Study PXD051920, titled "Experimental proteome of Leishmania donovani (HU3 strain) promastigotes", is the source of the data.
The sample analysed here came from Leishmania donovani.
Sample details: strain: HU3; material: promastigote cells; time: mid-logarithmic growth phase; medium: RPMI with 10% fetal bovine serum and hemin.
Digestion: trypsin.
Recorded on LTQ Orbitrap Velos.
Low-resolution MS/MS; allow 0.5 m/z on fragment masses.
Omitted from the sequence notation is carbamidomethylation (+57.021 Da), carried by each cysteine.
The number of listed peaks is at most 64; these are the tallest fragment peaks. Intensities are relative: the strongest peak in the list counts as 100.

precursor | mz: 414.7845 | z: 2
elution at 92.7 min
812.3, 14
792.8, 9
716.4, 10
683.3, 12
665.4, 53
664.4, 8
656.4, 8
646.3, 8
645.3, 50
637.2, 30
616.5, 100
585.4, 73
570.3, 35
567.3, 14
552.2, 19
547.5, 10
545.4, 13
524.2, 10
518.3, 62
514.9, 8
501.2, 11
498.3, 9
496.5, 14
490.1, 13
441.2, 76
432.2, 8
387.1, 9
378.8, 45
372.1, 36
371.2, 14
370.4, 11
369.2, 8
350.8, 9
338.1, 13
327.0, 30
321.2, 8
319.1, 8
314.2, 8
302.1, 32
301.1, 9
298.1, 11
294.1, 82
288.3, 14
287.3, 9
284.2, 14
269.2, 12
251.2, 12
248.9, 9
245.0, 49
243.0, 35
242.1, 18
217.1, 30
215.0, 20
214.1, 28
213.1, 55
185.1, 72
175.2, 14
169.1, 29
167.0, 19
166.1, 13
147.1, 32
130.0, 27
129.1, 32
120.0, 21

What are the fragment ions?
- y(1)-H2O, 129.1
- y(1), 147.1
- a(2), 185.1
- b(2), 213.1
- b(3), 284.2
- y(4), 432.2
- b(5), 496.5
- y(5), 545.4
- y(6), 616.5
- b(7)-H2O, 664.4

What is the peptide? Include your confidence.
{"VLALVSVK": "95%"}

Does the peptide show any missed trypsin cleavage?
Missed sites: 0.